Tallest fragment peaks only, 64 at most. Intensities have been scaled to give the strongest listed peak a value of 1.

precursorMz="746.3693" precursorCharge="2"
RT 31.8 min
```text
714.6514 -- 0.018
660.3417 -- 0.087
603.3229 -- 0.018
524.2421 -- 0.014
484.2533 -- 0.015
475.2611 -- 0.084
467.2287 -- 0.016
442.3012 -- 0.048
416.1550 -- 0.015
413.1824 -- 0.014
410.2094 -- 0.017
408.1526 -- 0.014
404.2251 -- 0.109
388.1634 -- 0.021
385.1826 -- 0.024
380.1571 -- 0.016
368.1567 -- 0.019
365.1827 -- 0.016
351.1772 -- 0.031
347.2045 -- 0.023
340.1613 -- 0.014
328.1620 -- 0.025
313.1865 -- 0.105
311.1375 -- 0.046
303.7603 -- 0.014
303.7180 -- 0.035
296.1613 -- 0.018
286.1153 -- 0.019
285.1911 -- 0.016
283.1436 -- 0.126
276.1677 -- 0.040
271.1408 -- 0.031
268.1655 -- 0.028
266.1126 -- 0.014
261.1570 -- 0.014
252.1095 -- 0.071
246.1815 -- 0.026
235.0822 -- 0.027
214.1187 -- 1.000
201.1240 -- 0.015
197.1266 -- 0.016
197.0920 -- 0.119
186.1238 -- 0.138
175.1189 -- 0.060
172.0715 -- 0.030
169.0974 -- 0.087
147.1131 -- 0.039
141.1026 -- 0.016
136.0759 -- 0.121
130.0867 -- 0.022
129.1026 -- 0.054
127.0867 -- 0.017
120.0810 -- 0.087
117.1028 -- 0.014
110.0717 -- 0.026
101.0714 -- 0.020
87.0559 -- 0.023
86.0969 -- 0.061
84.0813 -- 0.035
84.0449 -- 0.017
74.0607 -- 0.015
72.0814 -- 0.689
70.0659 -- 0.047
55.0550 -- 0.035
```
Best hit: VNVNGGGFSGQAGATR
How sure: 0.99
Mods: none | Theoretical neutral mass: 1490.7226 Da | Intensity explained: 70% | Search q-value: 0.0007 | Protein match: Small ribosomal subunit protein uS9 (rpsI, A0A3F3HGJ4) | Location: 66-81 | Protein's organism: Fructobacillus tropaeoli | Peptide ends: one end was not made by the enzyme
Interpreted peaks: 175.1189 is y1 | 276.1677 is y2 | 347.2045 is y3 | 404.2251 is y4 | 475.2611 is y5 | 603.3229 is y6 | 660.3417 is y7 | 214.1187 is b2 | 313.1865 is b3 | 484.2533 is b5 | 365.1827 is y8-H2O++ | 197.0920 is b2-NH3 | 296.1613 is b3-NH3 | 410.2094 is b4-NH3 | 467.2287 is b5-NH3 | 524.2421 is b6-NH3 | 186.1238 is a2 | 285.1911 is a3 | 172.0715 is int NG | 271.1408 is int VNG | 286.1153 is int NGGG | 328.1620 is int NVN | 385.1826 is int NVNG | 72.0814 is immonium V | 74.0607 is immonium T | 84.0449 is immonium Q-NH3 | 87.0559 is immonium N | 101.0714 is immonium Q | 120.0810 is immonium F

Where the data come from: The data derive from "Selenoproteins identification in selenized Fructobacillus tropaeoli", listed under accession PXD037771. The material is from Fructobacillus tropaeoli. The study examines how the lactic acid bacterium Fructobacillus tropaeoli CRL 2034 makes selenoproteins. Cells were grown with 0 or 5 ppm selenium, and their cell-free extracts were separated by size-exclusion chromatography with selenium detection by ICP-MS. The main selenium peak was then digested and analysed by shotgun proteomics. Conditions of this sample: strain: CRL 2034; material: cell-free extract; medium: MRSf; time: 24 h growth; extract: size-exclusion chromatography selenium peak fraction, trypsin digest. Proteins were cut into peptides with trypsin. MS/MS on Q Exactive HF, fragmentation by HCD.